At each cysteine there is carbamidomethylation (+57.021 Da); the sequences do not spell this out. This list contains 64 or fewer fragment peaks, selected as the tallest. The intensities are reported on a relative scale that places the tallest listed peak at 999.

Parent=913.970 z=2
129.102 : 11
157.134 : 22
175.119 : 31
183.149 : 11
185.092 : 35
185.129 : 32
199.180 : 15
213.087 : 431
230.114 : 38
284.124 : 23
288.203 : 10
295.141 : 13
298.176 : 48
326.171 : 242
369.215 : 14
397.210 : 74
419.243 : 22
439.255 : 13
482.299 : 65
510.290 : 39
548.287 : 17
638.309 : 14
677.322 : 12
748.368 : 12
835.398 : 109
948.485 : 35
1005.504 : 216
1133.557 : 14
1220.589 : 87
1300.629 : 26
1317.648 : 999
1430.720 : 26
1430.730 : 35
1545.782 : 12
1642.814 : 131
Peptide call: LAPDLPSQGLSAEEMLR
How sure: 0.99
Alternative assignments: nothing close
PTMs: none; Formula: C78H131N21O27S; Intensity explained: 95%; Backbone bonds with an ion: 15 of 16; From protein: ORC1-type DNA replication protein (cdc6-1, A0A060HGN6); Protein positions: 146-162
Peak annotations: 157.134 = a2, 175.119 = y1, 185.092 = internal PS, 185.129 = b2, 213.087 = internal PD, 284.124 = internal APD, 288.203 = y2, 298.176 = internal LPS, 326.171 = internal PDL, 369.215 = a4, 397.210 = b4, 419.243 = y3, 482.299 = a5, 510.290 = b5, 548.287 = y4, 677.322 = y5, 748.368 = y6, 835.398 = y7, 948.485 = y8, 1005.504 = y9, 1133.557 = y10, 1220.589 = y11, 1300.629 = y12-NH3, 1317.648 = y12, 1430.730 = y13, 1545.782 = y14, 1642.814 = y15

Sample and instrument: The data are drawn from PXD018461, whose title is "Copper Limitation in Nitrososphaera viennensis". The sample was sourced from Nitrososphaera viennensis EN76. Sample conditions: strain: EN76; material: cells; treatment: copper limitation (TETA chelator); time: 13 days; extract: TRIzol protein extract. Proteins were subjected to digestion with trypsin. Source instrument: Q Exactive Plus. These are deconvoluted peaks, so an ion of higher charge, the precursor included, can appear at its 1+ m/z.